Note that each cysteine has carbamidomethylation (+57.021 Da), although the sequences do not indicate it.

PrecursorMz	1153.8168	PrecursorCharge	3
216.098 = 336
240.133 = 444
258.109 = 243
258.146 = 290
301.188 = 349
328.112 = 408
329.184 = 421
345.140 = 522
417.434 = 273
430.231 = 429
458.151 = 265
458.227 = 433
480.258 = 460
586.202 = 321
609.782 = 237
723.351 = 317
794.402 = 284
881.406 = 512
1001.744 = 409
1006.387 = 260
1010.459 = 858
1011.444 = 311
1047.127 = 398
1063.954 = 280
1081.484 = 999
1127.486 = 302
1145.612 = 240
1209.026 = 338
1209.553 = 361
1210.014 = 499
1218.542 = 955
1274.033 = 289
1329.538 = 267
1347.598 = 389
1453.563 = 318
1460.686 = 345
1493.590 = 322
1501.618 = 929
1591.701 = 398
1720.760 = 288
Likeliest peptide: LSGAEPDDEEYQEFEEMLEHAESAQDFASR
Est. probability: 99%
Mods: none
Formula: C146H211N37O59S
Calculated monoisotopic mass: 3458.4369 Da
Mass error: -2.4 ppm
Explained intensity: 70%
Source protein: Vacuole membrane protein 1 (VMP1, Q96GC9)
Measured neutral mass: 3458.429 Da
Residues whose order the peaks leave open: L1-G3, P6-E10, Q12-E15, S23-A24, Q25-D26, F27-R30
Fragment assignments:
216.098 = 336 internal-SGA
240.133 = 444 b(3)-H2O
258.109 = 243 internal-QE
258.146 = 290 b(3)
301.188 = 349 a(4)
328.112 = 408 unassigned
329.184 = 421 b(4)
345.140 = 522 internal-SGAE
417.434 = 273 unassigned
430.231 = 429 a(5)
458.151 = 265 unassigned
458.227 = 433 b(5)
480.258 = 460 y(4)
586.202 = 321 internal-PDDEE
609.782 = 237 y(11)++
723.351 = 317 y(6)
794.402 = 284 unassigned
881.406 = 512 y(8)
1001.744 = 409 unassigned
1006.387 = 260 unassigned
1010.459 = 858 y(9)
1011.444 = 311 unassigned
1047.127 = 398 unassigned
1063.954 = 280 unassigned
1081.484 = 999 y(10)
1127.486 = 302 y(19)++
1145.612 = 240 unassigned
1209.026 = 338 y(20)++
1209.553 = 361 unassigned
1210.014 = 499 unassigned
1218.542 = 955 y(11)
1274.033 = 289 unassigned
1329.538 = 267 y(22)-NH3++
1347.598 = 389 y(12)
1453.563 = 318 unassigned
1460.686 = 345 y(13)
1493.590 = 322 unassigned
1501.618 = 929 y(25)++
1591.701 = 398 y(14)
1720.760 = 288 y(15)

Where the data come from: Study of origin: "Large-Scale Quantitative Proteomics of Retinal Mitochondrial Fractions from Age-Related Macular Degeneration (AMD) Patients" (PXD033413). Derived from Homo sapiens. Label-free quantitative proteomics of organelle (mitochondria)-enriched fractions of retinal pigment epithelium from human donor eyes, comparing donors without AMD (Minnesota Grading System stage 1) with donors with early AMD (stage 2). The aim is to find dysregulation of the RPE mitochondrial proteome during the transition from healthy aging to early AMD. Sample conditions: material: retinal pigment epithelium, organelle-enriched fraction; clinical group: no AMD (Minnesota Grading System stage 1). The peptides result from digestion with trypsin. Measured on Orbitrap Fusion Lumos.